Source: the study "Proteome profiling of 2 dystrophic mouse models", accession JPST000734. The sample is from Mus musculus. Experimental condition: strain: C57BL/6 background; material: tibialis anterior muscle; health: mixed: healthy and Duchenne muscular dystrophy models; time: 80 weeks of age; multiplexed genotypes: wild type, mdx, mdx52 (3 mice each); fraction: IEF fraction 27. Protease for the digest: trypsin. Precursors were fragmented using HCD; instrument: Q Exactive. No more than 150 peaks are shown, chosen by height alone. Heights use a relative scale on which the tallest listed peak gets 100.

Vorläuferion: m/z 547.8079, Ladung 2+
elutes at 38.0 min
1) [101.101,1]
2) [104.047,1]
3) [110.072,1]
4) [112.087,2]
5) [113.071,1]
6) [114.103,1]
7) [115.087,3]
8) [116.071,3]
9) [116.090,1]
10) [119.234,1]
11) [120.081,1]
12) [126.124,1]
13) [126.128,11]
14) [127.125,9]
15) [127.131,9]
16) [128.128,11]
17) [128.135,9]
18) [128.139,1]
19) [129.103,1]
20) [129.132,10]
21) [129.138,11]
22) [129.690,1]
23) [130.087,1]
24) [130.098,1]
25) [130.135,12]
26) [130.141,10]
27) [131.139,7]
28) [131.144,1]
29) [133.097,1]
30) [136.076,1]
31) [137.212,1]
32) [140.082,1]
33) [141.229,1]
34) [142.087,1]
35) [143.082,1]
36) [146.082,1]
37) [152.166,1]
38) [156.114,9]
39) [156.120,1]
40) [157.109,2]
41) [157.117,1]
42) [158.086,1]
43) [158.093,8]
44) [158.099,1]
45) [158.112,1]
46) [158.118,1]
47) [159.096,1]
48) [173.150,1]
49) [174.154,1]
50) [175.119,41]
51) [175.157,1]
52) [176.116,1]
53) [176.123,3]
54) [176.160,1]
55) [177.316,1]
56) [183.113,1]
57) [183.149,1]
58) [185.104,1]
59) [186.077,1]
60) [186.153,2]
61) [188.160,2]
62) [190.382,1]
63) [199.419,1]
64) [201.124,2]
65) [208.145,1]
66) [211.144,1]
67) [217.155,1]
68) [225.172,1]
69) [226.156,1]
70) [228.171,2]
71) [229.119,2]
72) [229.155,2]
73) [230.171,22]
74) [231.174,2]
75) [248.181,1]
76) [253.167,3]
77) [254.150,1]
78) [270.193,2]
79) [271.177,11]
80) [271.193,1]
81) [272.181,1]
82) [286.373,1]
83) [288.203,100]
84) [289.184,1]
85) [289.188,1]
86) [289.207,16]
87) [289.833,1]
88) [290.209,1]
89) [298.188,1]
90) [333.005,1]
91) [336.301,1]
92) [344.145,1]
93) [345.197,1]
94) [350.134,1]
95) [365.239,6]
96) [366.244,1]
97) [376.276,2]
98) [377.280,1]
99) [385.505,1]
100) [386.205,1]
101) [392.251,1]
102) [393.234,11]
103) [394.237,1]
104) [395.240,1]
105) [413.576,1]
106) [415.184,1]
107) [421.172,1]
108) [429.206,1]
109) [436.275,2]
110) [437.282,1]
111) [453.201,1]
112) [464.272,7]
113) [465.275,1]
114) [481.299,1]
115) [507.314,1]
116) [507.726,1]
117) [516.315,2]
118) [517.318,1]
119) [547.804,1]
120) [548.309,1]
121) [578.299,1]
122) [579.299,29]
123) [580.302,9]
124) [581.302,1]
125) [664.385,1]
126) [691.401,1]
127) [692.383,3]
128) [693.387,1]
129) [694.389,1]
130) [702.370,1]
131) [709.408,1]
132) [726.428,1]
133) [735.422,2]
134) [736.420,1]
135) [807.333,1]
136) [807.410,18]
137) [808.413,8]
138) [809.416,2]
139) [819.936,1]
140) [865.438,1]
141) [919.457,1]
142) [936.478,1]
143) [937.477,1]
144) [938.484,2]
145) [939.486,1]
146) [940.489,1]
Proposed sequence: [TMT6plex]-YADIDIR (high)
Mods: a TMT 6/10/11-plex tag on the N-terminus
Molecular formula: C46[13C]4H80N11[15N]O15
Matched intensity: 87%
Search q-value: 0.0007
Measured neutral mass: 1093.601 Da
Order taken from the database: none
Explained peaks: 112.09 = immonium R-NH3 | 126.12 = tag reporter | 126.13 = tag reporter | 127.13 = tag reporter | 127.13 = tag reporter | 128.13 = tag reporter | 128.14 = tag reporter | 128.14 = tag reporter | 129.13 = tag reporter | 129.14 = tag reporter | 130.14 = tag reporter | 130.14 = tag reporter | 131.14 = tag reporter | 131.14 = tag reporter | 136.08 = immonium Y | 157.11 = y1-H2O | 158.09 = y1-NH3 | 175.12 = y1 | 176.12 = y1 M+1 | 201.12 = internal DI-CO | 229.12 = internal DI | 230.17 = tag ion | 231.17 = tag ion M+1 | 270.19 = y2-H2O | 271.18 = y2-NH3 | 272.18 = y2-NH3 M+1 | 288.20 = y2 | 289.21 = y2 M+1 | 290.21 = y2 M+2 | 344.15 = internal DID | 365.24 = a1 | 366.24 = a1 M+1 | 386.21 = y3-NH3 | 393.23 = b1 | 394.24 = b1 M+1 | 395.24 = b1 M+2 | 415.18 = internal ADID | 436.28 = a2 | 437.28 = a2 M+1 | 464.27 = b2 | 465.28 = b2 M+1 | 516.32 = y4 | 517.32 = y4 M+1 | 547.80 = prec^2 | 548.31 = prec^2 M+1 | 579.30 = b3 | 580.30 = b3 M+1 | 581.30 = b3 M+2 | 664.39 = a4 | 692.38 = b4 | 693.39 = b4 M+1 | 694.39 = b4 M+2 | 807.41 = b5 | 808.41 = b5 M+1 | 809.42 = b5 M+2